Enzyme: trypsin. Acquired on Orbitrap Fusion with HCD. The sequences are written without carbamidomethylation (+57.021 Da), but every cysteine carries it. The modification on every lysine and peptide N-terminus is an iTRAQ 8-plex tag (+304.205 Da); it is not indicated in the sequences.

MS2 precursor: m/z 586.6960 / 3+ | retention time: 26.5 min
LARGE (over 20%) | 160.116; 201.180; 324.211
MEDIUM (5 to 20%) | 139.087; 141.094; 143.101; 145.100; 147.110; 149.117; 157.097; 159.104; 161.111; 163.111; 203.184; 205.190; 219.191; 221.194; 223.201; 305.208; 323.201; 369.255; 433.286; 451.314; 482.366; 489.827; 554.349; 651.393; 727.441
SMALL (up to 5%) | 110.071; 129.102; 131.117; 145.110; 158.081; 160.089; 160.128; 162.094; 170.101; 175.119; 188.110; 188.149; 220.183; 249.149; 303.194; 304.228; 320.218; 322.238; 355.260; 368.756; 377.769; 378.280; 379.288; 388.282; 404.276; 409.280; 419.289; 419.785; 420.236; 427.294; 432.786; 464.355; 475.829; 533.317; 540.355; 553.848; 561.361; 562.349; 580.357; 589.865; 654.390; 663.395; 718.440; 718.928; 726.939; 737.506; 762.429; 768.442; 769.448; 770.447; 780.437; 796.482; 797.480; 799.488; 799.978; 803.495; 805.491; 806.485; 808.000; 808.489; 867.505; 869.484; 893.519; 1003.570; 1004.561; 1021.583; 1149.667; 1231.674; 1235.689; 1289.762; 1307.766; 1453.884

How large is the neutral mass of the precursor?
Subtract 1.00728 from the m/z and multiply the result by 3: 1757.066 Da.

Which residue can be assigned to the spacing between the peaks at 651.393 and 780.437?
Difference 129.044, in line with glutamate (E) (residue mass 129.043).

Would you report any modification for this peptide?
None to report.

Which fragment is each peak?
305.21	tag ion
369.26	b1 2+
433.29	b2 2+
451.31	y1
489.83	b3 2+
554.35	b4 2+
562.35	y2-H2O
580.36	y2
589.87	b5 2+
651.39	y3
654.39	b6 2+
737.51	b1
762.43	y4-H2O
780.44	y4
893.52	y5
1003.57	y6-H2O
1021.58	y6
1289.76	b6-H2O
1307.77	b6

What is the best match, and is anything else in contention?
KQLEAEK (confident, 99%)

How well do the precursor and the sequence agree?
The calculated m/z equals 586.7011; accordingly, the error equals -8.7 ppm.